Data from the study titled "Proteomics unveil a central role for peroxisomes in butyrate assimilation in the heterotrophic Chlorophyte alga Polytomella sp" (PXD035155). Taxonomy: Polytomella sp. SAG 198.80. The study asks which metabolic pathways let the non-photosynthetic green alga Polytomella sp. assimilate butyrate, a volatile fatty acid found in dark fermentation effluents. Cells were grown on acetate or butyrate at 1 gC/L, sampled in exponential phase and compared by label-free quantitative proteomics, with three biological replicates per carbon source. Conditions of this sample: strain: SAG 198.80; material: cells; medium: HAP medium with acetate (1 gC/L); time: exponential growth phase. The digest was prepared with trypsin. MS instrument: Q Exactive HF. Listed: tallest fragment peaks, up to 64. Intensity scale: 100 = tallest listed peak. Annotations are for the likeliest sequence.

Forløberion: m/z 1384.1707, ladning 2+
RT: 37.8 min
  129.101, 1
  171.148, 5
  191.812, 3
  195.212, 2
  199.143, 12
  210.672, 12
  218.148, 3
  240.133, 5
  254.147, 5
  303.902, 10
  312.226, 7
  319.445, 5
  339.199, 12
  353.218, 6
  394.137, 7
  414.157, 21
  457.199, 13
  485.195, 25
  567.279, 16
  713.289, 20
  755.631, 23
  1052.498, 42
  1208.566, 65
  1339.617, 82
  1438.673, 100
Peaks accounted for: y2 at 218.148, y5 at 567.279, y9 at 1052.498, y11 at 1208.566, y12 at 1339.617, y13 at 1438.673, b2 at 199.143, b3 at 312.226, y1-H2O at 129.101, a2 at 171.148, internal PSND at 414.157, internal VNNE at 457.199, internal PSNDA at 485.195
Proposed sequence: VVISAPSNDAPMFVMGVNNEKYDAAK
Confidence: 90%
Runners-up: none close
Mods: none
Formula: C121H191N31O39S2
Error: -3.2 ppm
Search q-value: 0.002
Order not shown by the fragments: S4-F13, G16-V17, N18-K21, Y22-A24, A25-K26